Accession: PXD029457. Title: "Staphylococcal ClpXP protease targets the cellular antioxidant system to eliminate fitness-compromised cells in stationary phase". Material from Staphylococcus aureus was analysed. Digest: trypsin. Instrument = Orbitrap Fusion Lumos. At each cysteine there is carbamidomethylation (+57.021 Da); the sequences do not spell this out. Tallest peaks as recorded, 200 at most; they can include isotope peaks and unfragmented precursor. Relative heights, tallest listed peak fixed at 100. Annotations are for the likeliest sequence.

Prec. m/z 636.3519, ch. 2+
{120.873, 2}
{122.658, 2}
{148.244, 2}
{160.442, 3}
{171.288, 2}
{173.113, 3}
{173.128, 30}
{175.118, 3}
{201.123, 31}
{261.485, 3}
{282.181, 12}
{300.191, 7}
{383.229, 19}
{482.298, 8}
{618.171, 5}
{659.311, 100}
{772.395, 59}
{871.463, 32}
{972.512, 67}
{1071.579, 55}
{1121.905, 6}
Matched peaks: 173.128 -> a2; 175.118 -> y1; 201.123 -> b2; 282.181 -> b3-H2O; 300.191 -> b3; 383.229 -> b4-H2O; 482.298 -> b5-H2O; 659.311 -> y6; 772.395 -> y7; 871.463 -> y8; 972.512 -> y9; 1071.579 -> y10
Possible peptides:
1. TVVTVLPSNGER (high, 99%)
Mods: none | Chemical formula: C54H94N16O19 | Calculated mass: 1270.6881 Da | Mass error: +0.9 ppm | Explained intensity: 94% | Protein: Cysteine synthase (cysK, P63870) | Location: 288-299 | Taxon: Staphylococcus aureus